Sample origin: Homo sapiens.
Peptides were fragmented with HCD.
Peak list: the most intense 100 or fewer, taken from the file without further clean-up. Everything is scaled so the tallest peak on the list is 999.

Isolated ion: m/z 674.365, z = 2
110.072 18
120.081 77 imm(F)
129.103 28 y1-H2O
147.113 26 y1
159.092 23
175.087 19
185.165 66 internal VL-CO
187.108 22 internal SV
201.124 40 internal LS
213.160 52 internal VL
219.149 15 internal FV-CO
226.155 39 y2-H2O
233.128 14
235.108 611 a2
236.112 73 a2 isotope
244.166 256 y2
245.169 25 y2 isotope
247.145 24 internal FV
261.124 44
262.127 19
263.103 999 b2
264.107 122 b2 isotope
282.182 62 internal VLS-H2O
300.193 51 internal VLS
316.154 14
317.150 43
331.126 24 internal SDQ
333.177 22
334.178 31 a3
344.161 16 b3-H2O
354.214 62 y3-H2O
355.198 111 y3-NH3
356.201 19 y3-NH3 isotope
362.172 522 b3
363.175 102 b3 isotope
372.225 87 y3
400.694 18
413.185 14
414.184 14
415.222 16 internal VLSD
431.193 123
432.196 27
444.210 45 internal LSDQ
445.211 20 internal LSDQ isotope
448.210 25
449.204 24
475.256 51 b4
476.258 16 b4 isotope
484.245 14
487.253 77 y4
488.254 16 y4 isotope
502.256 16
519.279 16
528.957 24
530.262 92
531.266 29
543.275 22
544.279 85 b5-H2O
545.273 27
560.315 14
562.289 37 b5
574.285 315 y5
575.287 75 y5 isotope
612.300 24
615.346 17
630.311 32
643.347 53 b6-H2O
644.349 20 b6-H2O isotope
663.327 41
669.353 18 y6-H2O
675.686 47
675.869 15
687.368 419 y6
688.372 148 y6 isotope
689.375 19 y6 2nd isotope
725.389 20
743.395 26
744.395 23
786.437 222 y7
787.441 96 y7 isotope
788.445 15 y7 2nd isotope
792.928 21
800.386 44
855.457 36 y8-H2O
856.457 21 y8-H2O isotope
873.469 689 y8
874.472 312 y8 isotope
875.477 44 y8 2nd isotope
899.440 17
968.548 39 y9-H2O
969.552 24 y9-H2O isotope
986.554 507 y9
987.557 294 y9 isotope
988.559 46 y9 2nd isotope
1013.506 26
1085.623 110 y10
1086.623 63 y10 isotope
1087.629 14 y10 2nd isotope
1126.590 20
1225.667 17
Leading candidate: DFVLSVLSDQPK
Chance of being right: 0.99
Other candidates: nothing close
PTMs: none; Monoisotopic mass: 1346.7082 Da; Explained intensity: 87%; Bond coverage: 10 of 11; Source protein: Tyrosine-protein phosphatase non-receptor type 6 (PTPN6, P29350); Residues: 144-155